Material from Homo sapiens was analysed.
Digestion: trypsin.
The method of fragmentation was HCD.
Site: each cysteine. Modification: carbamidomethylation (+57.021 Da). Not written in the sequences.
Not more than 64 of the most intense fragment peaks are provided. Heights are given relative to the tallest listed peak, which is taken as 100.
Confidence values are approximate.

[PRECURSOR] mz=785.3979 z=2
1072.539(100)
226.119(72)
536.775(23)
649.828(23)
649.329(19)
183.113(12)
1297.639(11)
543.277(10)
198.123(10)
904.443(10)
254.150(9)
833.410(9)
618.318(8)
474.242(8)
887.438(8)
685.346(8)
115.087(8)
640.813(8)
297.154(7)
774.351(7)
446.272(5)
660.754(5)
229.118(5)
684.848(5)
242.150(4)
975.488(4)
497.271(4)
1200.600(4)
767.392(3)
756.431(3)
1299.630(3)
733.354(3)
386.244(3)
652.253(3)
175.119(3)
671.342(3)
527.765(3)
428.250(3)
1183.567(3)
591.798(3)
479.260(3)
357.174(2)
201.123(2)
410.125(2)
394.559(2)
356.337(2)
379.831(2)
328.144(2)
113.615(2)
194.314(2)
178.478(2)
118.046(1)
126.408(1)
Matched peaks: 175.12 [y1 +R]; 446.27 [y4 +LAS]; 618.32 [y6 +GD]; 833.41 [y8 +TN]; 904.44 [y9 +A]; 975.49 [y10 +A]; 1072.54 [y11 +P]; 536.78 [y11^2+]; 1200.60 [y12 +Q]; 1297.64 [y13 +P]; 649.33 [y13^2+]; 684.85 [y14^2+ +A]; 201.12 [b2 +VT]; 497.27 [b5 +APQ]; 527.77 [y11-H2O^2+]; 1183.57 [y12-NH3]; 591.80 [y12-H2O^2+]; 640.81 [y13-NH3^2+]; 183.11 [b2-H2O]; 254.15 [b3-H2O]; 479.26 [b5-H2O]; 198.12 [int. PQ-CO]; 226.12 [int. PQ]; 229.12 [int. DL]; 297.15 [int. APQ]; 357.17 [int. GDLA]; 649.83 [y13^2+ iso1]; 685.35 [y14^2+ iso1]
Candidate peptides:
1. VTAPQPAATNGDLASR picked at isotope +1	90%
Chemical formula: C65H109N21O24; Calculated mass: 1567.7954 Da; Backbone bonds with an ion: 10 of 15; Protein match: Calcium-transporting ATPase type 2C member 1 (ATP2C1, P98194); Organism: Homo sapiens; Neutral mass: 1568.781 Da (M+1 peak); Residues the ladder does not order: V1-T2, T9-N10, G11-D12, L13-S15